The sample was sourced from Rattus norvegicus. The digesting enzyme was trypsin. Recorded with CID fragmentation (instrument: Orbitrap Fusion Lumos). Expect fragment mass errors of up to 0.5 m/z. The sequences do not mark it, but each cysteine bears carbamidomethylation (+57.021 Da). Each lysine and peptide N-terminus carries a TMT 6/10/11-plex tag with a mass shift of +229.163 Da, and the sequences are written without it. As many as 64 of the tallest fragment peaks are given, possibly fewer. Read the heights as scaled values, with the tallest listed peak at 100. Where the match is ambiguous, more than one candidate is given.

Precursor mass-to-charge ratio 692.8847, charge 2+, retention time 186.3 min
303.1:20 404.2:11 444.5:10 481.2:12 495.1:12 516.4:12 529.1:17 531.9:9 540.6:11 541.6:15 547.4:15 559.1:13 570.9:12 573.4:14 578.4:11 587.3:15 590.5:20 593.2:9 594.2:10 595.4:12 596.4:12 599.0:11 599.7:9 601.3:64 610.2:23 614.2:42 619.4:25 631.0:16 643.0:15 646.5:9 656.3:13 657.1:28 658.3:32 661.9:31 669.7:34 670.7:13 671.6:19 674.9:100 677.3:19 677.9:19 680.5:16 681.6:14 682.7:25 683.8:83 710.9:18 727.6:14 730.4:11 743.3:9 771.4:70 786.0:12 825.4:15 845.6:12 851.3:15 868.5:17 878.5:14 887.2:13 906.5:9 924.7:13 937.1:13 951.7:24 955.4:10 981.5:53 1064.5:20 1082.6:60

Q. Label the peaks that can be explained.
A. 303.1 y2 +HF; 404.2 y3 +T; 614.2 y5 +PL; 955.4 y8 +VEL; 658.3 b4; 771.4 b5 +L; 868.5 b6 +P; 981.5 b7 +L; 1082.6 b8 +T; 683.8 parent-H2O(2+)

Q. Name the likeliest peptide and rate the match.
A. EAVELPLTHF
Chance of being right: 99%

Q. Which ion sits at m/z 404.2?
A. The peak at m/z 404.2 is y3: the last 3 residues (THF), charge 1+.

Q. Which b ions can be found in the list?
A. b4, b5, b6, b7 and b8.

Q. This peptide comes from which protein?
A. 26S proteasome regulatory subunit 6B (Psmc4, Q63570), residues 179 to 188.

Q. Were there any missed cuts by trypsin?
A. Zero missed sites.